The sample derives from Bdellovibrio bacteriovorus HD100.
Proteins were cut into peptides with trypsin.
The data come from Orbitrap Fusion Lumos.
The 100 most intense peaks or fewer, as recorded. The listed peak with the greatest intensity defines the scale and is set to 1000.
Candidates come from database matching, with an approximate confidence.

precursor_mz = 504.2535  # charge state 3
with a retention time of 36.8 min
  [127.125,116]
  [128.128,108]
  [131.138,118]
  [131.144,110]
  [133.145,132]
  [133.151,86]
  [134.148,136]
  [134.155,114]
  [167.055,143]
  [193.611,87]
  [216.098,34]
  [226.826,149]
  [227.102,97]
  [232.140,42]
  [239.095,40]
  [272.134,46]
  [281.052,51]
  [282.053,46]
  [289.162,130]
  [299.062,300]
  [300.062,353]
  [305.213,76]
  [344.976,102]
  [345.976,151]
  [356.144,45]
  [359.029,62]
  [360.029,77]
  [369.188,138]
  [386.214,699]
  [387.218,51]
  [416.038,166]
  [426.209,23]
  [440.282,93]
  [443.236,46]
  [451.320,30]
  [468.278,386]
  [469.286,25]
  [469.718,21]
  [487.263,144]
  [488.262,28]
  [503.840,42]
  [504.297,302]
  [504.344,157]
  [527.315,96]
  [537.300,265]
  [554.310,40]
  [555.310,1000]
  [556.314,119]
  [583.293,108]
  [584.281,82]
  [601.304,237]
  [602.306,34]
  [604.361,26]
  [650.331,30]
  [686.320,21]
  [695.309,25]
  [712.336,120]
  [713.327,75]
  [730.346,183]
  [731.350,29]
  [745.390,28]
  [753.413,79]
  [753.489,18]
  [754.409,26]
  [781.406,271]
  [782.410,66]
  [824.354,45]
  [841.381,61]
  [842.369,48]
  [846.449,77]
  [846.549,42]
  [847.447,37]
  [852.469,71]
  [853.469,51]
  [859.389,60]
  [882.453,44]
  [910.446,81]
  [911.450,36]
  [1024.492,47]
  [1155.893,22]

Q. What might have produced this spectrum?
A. [+304.2071]-YSPEENTPGGR (firm, 99%)

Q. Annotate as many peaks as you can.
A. tag reporter (127.125) | tag reporter (128.128) | tag reporter (131.138) | tag reporter (131.144) | tag reporter (133.145) | tag reporter (133.151) | tag reporter (134.148) | tag reporter (134.155) | y4(2+) (193.611) | internal NT (216.098) | internal PE (227.102) | y2 (232.140) | y3-17 (272.134) | y3 (289.162) | tag ion (305.213) | internal PEE (356.144) | y4-17 (369.188) | y4 (386.214) | y4+i (387.218) | a1 (440.282) | b1 (468.278) | b1+i (469.286) | y9-18(2+) (469.718) | y5 (487.263) | y5+i (488.262) | a2 (527.315) | b2-18 (537.300) | b2 (555.310) | b2+i (556.314) | y6-18 (583.293) | y6-17 (584.281) | y6 (601.304) | y6+i (602.306) | y7-18 (712.336) | y7-17 (713.327) | y7 (730.346) | y7+i (731.350) | a4 (753.413) | b4 (781.406) | b4+i (782.410) | y8-18 (841.381) | y8-17 (842.369) | y8 (859.389) | a5 (882.453) | b5 (910.446) | b5+i (911.450) | b6 (1024.492)